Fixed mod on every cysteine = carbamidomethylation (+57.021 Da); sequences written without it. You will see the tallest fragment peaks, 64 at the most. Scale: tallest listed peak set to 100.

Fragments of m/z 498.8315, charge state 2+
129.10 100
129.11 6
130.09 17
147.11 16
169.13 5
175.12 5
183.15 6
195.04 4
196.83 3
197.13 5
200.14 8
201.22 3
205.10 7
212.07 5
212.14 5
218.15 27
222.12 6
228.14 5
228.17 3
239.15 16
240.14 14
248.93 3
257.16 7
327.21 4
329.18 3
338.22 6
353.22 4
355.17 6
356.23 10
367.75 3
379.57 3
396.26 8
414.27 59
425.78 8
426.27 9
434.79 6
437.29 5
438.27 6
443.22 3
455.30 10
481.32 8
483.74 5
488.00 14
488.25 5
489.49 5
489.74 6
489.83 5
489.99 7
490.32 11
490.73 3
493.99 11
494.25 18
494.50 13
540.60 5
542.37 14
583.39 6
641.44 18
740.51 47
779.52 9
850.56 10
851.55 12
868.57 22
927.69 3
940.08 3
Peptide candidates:
1) KQVVKPVAK (confidence 99%)
Mods: none
Calculated mass: 995.6492 Da
Bond coverage: 7 of 8
Protein match: 60S ribosomal protein L23a (LOC113507000, A0A7E5WZK0)
Taxon: Trichoplusia ni
Measured neutral mass: 995.648 Da
Fragment matches: y1 147.11 | y2 218.15 | y4 414.27 | y5 542.37 | y6 641.44 | y7 740.51 | y8 868.57 | y8++ 434.79 | b2 257.16 | b3 356.23 | b4 455.30 | b5 583.39 | b7 779.52 | b8 850.56 | b8++ 425.78 | y1-H2O 129.10 | y1-NH3 130.09 | y2-H2O 200.14 | y4-H2O 396.26 | y8-NH3 851.55 | y8-NH3++ 426.27 | b2-H2O 239.15 | b2-NH3 240.14 | b3-H2O 338.22 | b4-H2O 437.29 | b4-NH3 438.27 | prec-H2O++ 489.83 | prec-NH3++ 490.32 | internal-PV-CO 169.13 | internal-PV 197.13 | internal-QV 228.14 | internal-VK 228.17 | internal-QVV 327.21

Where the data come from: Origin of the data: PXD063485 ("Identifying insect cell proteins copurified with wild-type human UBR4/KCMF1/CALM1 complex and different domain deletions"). Sample origin: Trichoplusia ni. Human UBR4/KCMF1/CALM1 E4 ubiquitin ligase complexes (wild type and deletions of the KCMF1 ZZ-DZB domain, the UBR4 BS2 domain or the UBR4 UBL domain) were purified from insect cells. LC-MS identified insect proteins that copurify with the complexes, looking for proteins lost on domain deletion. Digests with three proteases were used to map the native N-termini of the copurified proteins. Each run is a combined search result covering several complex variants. Recorded for this sample: strain: High Five cells; material: purified recombinant human UBR4/KCMF1/CALM1 complex with copurified insect proteins; extract: HisTrap affinity and size-exclusion purification. The digest was prepared with trypsin. Spectra from Orbitrap Exploris 480, fragmentation method HCD.